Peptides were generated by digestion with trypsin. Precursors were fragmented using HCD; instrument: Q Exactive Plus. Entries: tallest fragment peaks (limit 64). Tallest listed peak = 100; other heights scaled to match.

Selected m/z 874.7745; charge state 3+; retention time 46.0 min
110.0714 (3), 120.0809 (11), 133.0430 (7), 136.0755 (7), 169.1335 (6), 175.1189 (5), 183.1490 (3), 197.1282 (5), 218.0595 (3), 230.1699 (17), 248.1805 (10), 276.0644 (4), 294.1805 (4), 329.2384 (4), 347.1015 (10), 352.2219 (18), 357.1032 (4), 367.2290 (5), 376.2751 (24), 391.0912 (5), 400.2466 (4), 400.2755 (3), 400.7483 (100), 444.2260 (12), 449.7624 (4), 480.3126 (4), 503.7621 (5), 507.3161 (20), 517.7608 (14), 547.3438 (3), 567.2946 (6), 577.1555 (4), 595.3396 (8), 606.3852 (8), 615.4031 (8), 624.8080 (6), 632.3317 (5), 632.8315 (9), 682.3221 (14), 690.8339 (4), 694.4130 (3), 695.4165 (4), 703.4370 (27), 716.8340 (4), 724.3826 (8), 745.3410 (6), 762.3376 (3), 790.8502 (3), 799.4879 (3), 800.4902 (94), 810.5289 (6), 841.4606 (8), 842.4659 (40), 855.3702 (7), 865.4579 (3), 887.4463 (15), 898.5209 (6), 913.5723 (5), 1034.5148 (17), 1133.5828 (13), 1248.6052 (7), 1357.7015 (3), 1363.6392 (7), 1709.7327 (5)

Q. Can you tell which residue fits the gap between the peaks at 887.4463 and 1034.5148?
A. The two peaks differ by 147.0685; this matches phenylalanine (F), residue mass 147.0684.

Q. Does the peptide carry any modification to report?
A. Yes, this peptide has a TMT 6/10/11-plex tag on the N-terminus, carbamidomethylation on C10 and a TMT 6/10/11-plex tag on K18.

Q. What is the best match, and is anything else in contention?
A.
1) (tmt)-HIDEYFVDDC(cam)GELPPVMK(tmt) (confidence 99%)

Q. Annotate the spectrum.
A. 376.2751 [y1+] | 507.3161 [y2+] | 606.3852 [y3+] | 703.4370 [y4+] | 352.2219 [y4++] | 800.4902 [y5+] | 400.7483 [y5++] | 913.5723 [y6+] | 367.2290 [b1+] | 480.3126 [b2+] | 595.3396 [b3+] | 724.3826 [b4+] | 887.4463 [b5+] | 444.2260 [b5++] | 1034.5148 [b6+] | 517.7608 [b6++] | 1133.5828 [b7+] | 567.2946 [b7++] | 1248.6052 [b8+] | 624.8080 [b8++] | 1363.6392 [b9+] | 682.3221 [b9++] | 762.3376 [b10++] | 790.8502 [b11++] | 1709.7327 [b12+] | 855.3702 [b12++] | 169.1335 [int PV-CO] | 197.1282 [int PV] | 218.0595 [int C(cam)G] | 276.0644 [int DC(cam)] | 294.1805 [int PPV] | 347.1015 [int C(cam)GE] | 391.0912 [int DDC(cam)] | 110.0714 [imm(H)] | 120.0809 [imm(F)] | 133.0430 [imm(C(cam))] | 136.0755 [imm(Y)] | 230.1699 [whole tag]